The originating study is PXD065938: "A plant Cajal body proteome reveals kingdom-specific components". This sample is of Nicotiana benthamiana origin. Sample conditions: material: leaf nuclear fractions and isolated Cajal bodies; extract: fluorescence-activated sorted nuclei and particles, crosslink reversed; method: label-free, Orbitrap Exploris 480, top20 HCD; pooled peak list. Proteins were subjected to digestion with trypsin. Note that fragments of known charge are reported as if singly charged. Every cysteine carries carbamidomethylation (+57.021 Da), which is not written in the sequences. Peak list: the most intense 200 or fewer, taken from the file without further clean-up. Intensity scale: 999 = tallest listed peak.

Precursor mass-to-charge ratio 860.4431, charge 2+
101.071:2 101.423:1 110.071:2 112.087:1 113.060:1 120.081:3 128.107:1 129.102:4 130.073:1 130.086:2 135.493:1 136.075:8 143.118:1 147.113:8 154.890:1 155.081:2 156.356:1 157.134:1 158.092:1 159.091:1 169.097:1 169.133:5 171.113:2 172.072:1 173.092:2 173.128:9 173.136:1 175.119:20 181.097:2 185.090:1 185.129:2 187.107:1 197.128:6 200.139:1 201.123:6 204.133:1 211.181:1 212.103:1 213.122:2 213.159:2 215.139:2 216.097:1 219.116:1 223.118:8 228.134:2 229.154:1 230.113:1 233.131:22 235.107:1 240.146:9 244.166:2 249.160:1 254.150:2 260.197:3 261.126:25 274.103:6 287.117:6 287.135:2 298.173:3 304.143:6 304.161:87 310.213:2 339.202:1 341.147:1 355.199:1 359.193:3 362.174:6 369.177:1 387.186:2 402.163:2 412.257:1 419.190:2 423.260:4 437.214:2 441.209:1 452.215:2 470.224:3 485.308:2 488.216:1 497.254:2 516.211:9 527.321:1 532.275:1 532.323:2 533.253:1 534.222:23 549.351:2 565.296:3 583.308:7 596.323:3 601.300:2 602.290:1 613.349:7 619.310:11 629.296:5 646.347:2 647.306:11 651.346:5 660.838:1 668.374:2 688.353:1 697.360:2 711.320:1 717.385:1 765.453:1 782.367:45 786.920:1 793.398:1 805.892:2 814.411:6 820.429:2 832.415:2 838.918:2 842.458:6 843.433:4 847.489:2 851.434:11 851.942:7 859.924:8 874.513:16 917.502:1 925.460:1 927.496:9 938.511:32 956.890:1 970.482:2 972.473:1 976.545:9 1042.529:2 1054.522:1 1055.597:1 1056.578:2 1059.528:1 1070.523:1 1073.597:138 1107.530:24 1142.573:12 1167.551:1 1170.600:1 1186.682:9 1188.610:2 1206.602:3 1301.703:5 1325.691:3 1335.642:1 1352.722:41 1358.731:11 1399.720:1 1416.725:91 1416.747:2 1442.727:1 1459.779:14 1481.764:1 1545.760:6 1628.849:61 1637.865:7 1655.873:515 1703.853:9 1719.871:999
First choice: M(ox)RPLVPIDYSIDER [fairly high, 90%]
PTMs: oxidation on M1 | Elemental formula: C75H122N20O24S | Calculated mass: 1718.8662 Da | Precursor error: +3.2 ppm | Matched intensity: 56% | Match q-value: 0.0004 | Precursor neutral mass: 1718.872 Da | Residues the ladder does not order: P3-L4, P6-D8
Ion assignments:
112.09 imm R-NH3
136.08 imm Y
158.09 y1-NH3
175.12 y1
240.15 b2-CH4SO
287.12 b2-NH3
287.14 y2-NH3
304.14 b2
304.16 y2
402.16 y3-NH3
419.19 y3
497.25 b4-NH3
532.28 y4
549.35 b5-CH4SO
596.32 b5-NH3
613.35 b5
619.31 y5
651.35 b11²⁺
782.37 y6
786.92 y13²⁺
851.43 prec-H2O²⁺
851.94 prec-H2O²⁺ M+1
874.51 b8-CH4SO
938.51 b8
1107.53 y9
1170.60 b10-H2O
1188.61 b10
1206.60 y10
1352.72 b12-CH4SO
1399.72 y12-NH3
1416.73 b12
1481.76 b13-CH4SO
1545.76 b13
1719.87 prec